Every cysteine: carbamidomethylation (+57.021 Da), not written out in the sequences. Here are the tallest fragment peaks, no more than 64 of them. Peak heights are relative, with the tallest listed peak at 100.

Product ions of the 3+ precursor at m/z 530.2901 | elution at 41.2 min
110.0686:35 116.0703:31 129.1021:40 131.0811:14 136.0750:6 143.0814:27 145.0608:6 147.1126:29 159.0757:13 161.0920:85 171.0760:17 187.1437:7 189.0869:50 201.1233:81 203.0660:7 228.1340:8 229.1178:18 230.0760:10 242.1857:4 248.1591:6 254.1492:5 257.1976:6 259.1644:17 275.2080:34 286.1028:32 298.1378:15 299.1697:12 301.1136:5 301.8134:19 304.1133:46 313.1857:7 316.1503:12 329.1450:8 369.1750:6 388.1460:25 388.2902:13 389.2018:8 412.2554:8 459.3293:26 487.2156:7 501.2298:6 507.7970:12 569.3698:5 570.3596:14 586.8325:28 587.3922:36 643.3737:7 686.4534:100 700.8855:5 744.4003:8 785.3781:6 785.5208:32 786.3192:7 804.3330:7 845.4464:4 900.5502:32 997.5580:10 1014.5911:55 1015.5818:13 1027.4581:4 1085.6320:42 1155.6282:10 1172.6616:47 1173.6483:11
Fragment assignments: y1-H2O at 129.1021 | int(SA-CO) at 131.0811 | y1 at 147.1126 | int(SA) at 159.0757 | a2 at 161.0920 | b2-H2O at 171.0760 | b2 at 189.0869 | int(IS) at 201.1233 | int(SD) at 203.0660 | int(VQ) at 228.1340 | int(DI) at 229.1178 | int(ND) at 230.0760 | int(IK) at 242.1857 | y2-H2O at 257.1976 | y2 at 275.2080 | b3-H2O at 286.1028 | int(SDI-H2O) at 298.1378 | int(VQA) at 299.1697 | int(AND) at 301.1136 | b3 at 304.1133 | int(QAI) at 313.1857 | int(SDI) at 316.1503 | int(NDV) at 329.1450 | int(SAND) at 388.1460 | y3 at 388.2902 | int(VQAI) at 412.2554 | y4 at 459.3293 | y9^2+ at 507.7970 | y5-NH3 at 570.3596 | y11^2+ at 586.8325 | y5 at 587.3922 | y12^2+ at 643.3737 | y6 at 686.4534 | y13^2+ at 700.8855 | y14^2+ at 744.4003 | y7 at 785.5208 | b8-H2O at 786.3192 | b8 at 804.3330 | y8 at 900.5502 | y9-NH3 at 997.5580 | y9 at 1014.5911 | y10 at 1085.6320 | y11-NH3 at 1155.6282 | y11 at 1172.6616
Peptide call: TSDISANDVVQAIKK, very strong
Matched intensity: 82%
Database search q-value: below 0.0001
From protein: Putative trihydroxynaphthalene reductase (tih, A7DWM6)
Location: 62-76
Taxon: Sordaria macrospora
Precursor neutral mass: 1587.848 Da
Specificity: one end was not made by the enzyme
Order not shown by the fragments: none

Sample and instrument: Taxonomy: Sordaria macrospora. The sample: strain: R19027 (wild type); genotype: wild type; genome: PRJNA391581; material: mycelium; time: 7 days; medium: BMM liquid medium; method: trypsin digestion, pH 8. Proteolysis was carried out with trypsin.